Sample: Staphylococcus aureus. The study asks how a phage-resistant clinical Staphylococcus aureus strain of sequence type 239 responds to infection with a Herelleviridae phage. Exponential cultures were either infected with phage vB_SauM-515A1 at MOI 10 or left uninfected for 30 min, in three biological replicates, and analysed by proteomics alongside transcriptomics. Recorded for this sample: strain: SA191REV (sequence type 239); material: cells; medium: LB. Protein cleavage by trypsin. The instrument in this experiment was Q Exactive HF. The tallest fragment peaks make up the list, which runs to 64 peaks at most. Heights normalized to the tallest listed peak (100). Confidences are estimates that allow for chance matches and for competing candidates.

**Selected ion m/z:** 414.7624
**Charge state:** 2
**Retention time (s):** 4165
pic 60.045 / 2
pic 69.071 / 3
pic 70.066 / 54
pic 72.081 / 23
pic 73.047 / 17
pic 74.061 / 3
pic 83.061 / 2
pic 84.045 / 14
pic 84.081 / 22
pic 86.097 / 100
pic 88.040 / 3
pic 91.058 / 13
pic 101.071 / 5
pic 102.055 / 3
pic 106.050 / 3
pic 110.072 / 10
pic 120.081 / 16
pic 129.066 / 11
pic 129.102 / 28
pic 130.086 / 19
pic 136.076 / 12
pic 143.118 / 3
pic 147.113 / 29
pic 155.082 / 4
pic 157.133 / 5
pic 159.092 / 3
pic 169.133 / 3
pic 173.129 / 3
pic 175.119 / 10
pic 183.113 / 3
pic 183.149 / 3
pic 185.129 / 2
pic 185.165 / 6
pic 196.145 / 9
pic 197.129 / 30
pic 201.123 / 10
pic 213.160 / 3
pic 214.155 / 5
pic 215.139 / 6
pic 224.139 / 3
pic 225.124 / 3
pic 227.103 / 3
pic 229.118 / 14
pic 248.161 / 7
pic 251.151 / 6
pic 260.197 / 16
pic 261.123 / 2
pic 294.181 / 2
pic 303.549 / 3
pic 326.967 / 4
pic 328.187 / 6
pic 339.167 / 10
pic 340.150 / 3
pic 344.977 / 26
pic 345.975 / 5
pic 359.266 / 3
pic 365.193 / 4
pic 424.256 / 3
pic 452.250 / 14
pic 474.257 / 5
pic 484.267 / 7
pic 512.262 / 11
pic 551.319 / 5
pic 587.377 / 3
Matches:
- QIDLVLK	95%
Formula: C38H69N9O11
Cleavages seen: 4 of 6
Observed mass: 827.510 Da
Peak assignments: 72.081 imm(V); 84.045 imm(Q-17); 84.081 imm(K-17); 86.097 imm(L/I); 88.040 imm(D); 101.071 a1; 129.102 y1-18; 130.086 y1-17; 147.113 y1; 214.155 a2; 224.139 b2-18; 225.124 b2-17; 260.197 y2; 328.187 internal DLV; 339.167 b3-18; 340.150 b3-17; 359.266 y3; 452.250 b4-18; 551.319 b5-18; 587.377 y5